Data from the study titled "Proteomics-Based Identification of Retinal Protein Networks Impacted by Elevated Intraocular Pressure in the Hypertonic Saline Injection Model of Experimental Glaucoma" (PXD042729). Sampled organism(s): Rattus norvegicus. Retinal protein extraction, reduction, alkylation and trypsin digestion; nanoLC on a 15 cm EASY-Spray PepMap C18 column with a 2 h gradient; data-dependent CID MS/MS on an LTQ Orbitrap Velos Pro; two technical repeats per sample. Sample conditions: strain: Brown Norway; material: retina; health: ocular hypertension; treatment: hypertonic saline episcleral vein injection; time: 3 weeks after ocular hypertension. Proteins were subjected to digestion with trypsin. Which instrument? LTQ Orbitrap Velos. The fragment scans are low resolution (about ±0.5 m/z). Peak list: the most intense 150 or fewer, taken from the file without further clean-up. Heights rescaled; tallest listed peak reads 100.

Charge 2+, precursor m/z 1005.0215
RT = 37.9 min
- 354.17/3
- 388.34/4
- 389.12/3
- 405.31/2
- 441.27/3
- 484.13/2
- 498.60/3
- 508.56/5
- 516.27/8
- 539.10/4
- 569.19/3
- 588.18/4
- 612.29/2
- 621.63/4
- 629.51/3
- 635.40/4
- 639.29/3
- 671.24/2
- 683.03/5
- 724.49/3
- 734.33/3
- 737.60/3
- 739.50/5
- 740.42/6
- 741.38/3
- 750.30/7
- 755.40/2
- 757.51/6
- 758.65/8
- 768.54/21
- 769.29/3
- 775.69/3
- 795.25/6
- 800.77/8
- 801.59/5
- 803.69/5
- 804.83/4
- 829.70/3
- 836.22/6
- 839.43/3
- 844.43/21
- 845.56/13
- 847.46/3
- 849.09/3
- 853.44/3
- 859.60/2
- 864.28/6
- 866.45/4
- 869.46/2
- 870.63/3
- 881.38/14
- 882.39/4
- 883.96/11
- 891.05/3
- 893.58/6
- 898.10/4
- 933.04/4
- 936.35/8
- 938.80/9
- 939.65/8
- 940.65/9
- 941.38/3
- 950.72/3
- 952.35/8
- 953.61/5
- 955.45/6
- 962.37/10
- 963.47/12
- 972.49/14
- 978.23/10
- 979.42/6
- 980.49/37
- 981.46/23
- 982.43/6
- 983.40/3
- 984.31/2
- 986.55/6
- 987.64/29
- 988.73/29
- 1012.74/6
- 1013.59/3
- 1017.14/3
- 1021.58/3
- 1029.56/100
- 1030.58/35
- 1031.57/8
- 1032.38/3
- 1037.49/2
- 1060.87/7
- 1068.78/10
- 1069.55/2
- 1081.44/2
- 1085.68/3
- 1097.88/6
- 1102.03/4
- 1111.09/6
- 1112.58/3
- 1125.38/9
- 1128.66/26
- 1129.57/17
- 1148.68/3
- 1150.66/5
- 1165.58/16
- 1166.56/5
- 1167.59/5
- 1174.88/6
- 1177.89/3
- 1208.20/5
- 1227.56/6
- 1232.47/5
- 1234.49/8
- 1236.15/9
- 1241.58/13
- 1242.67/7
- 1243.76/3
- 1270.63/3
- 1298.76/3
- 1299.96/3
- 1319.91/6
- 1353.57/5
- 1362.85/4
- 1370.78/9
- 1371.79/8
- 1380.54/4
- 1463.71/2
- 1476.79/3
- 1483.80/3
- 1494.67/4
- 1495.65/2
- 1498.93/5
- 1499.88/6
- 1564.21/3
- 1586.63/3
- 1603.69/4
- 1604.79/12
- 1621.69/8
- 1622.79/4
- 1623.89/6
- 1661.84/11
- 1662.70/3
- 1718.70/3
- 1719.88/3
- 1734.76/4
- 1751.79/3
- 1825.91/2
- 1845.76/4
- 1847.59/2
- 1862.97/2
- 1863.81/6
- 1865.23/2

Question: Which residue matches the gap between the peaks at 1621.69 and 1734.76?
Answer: Spacing 113.07 -> leucine or isoleucine (L/I), residue mass 113.08.

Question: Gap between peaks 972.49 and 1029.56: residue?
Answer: Spacing 57.07 -> glycine (G), residue mass 57.02.

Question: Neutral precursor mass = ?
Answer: First m/z − 1.00728, then × 2: 2008.028 Da.

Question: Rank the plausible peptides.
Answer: SPYYQELVGQSQLQLQK
Assignment confidence: firm, 99%

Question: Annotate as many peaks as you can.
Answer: 388.34: y3; 516.27: y4; 629.51: y5; 639.29: b5; 750.30: b6-H2O; 757.51: y6; 844.43: y7; 845.56: y7 isotope; 853.44: a7; 864.28: b7-NH3; 881.38: b7; 882.39: b7 isotope; 962.37: b8-H2O; 963.47: b8-NH3; 972.49: y8; 980.49: b8; 981.46: b8 isotope; 1029.56: y9; 1030.58: y9 isotope; 1037.49: b9; 1128.66: y10; 1129.57: y10 isotope; 1165.58: b10; 1166.56: b10 isotope; 1234.49: b11-H2O; 1241.58: y11; 1242.67: y11 isotope; 1370.78: y12; 1371.79: y12 isotope; 1380.54: b12; 1603.69: b14-H2O; 1604.79: b14-NH3; 1621.69: b14; 1622.79: b14 isotope; 1661.84: y14; 1662.70: y14 isotope; 1734.76: b15; 1862.97: b16

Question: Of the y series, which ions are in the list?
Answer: y3, y4, y5, y6, y7, y8, y9, y10, y11, y12 and y14.

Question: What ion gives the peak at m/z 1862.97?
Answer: m/z 1862.97 is identified as b16, representing the first 16 residues (SPYYQELVGQSQLQLQ), charge 1+.

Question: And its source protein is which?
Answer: Interphotoreceptor matrix proteoglycan 1 (Impg1, Q9ET62), residues 262 to 278.